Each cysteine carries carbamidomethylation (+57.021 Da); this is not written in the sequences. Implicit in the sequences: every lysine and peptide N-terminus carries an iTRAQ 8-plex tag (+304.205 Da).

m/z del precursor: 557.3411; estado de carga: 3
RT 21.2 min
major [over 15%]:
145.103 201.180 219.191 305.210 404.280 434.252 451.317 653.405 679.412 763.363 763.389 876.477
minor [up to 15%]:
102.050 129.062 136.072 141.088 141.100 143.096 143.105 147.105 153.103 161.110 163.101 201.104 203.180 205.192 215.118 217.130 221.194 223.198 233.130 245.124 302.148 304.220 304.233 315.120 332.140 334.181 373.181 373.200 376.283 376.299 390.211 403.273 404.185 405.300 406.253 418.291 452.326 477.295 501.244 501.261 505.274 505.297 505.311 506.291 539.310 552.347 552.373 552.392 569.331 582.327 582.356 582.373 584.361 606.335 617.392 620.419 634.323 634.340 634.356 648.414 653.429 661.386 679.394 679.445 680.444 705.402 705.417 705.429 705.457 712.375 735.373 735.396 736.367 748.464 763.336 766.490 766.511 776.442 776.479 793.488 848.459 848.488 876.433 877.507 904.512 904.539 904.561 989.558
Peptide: VPFGAQITTK, probability 0.99
Mods: only the fixed ones | Molecular formula: C63[13C]14H128N18[15N]2O20 | Calculated mass: 1669.0024 Da | Precursor error: -0.6 ppm | Share of listed intensity explained: 28% | Observed mass: 1669.001 Da | Stretches of unproven order: P2-F3, A5-Q6
Peak assignments:
302.148  internal PFG
305.210  cleaved tag
376.283  a1
404.280  b1
451.317  y1
501.244  internal PFGAQ
552.373  y2
620.419  a3
648.414  b3
653.405  y3
705.429  b4
766.490  y4
904.512  b6

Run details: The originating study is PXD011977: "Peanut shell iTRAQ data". The specimen is from Arachis hypogaea. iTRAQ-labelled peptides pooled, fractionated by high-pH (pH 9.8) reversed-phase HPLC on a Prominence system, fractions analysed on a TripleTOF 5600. Proteolysis: trypsin. MS/MS acquired on TripleTOF 5600.